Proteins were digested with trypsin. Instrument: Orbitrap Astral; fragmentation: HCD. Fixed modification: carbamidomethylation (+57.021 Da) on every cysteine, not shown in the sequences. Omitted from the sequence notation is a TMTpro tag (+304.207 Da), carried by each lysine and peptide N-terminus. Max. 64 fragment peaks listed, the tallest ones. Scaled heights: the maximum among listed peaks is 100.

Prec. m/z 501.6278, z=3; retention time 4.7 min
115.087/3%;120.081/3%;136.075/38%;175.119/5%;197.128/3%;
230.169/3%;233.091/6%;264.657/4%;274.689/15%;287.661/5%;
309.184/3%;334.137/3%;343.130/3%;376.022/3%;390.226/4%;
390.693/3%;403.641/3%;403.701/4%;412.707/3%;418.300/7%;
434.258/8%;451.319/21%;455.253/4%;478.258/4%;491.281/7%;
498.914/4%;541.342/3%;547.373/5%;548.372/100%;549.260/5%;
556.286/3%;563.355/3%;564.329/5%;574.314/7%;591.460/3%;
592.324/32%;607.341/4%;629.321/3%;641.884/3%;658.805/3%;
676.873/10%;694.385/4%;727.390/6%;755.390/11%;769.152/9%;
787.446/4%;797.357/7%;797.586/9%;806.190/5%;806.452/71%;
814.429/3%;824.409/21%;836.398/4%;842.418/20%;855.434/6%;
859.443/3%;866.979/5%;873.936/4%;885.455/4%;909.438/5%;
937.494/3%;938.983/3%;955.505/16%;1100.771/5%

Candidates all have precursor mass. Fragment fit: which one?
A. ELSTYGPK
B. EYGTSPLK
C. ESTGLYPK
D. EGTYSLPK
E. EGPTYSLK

Candidate D.

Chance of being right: 99%
Interpreted peaks: imm. Y = 136.075 | y_2^2 = 274.689 | b_1 = 434.258 | y_1 = 451.319 | b_2 = 491.281 | y_2 = 548.372 | a_3 = 564.329 | b_3-18 = 574.314 | b_3 = 592.324 | a_4 = 727.390 | b_4 = 755.390 | a_5 = 814.429 | b_5-18 = 824.409 | b_5 = 842.418 | b_6-18 = 937.494 | b_6 = 955.505